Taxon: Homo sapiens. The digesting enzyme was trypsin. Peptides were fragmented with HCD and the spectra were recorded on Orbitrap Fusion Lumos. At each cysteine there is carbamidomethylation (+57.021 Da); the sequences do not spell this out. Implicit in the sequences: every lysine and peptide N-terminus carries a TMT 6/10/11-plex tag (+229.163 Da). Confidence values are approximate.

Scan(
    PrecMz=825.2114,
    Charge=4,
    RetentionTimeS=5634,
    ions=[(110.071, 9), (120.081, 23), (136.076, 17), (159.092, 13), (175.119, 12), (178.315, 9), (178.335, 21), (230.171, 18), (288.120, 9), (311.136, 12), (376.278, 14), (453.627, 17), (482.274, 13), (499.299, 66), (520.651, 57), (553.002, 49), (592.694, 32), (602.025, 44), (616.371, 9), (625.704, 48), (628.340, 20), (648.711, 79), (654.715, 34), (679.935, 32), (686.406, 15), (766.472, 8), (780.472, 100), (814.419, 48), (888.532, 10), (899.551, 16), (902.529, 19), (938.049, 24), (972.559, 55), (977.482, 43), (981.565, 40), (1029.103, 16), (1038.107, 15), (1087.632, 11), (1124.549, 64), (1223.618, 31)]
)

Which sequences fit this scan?
#1 KGKELDSNPFASLVFYWEPLNR, 99%

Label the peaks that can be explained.
780.472 (b8++), 499.299 (y4), 1124.549 (y8), 520.651 (b8+++), 972.559 (b12-H2O++), 553.002 (b9+++), 814.419 (y6), 625.704 (b11+++), 602.025 (b10+++), 977.482 (y7), 981.565 (b12++), 654.715 (b12+++), 679.935 (b6++), 1223.618 (y9), 938.049 (b11++), 120.081 (immonium F), 628.340 (y5), 902.529 (b10++), 230.171 (intact tag), 453.627 (b6+++), 136.076 (immonium Y), 1029.103 (b13-H2O++), 1038.107 (b13++), 159.092 (immonium W), 482.274 (y4-NH3), 175.119 (y1), 311.136 (internal-FY), 1087.632 (b14++)

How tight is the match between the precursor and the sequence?
With a calculated m/z of 825.2114, the error comes to 0.0 ppm.

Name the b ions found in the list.
b6, b8, b9, b10, b11, b12, b13 and b14.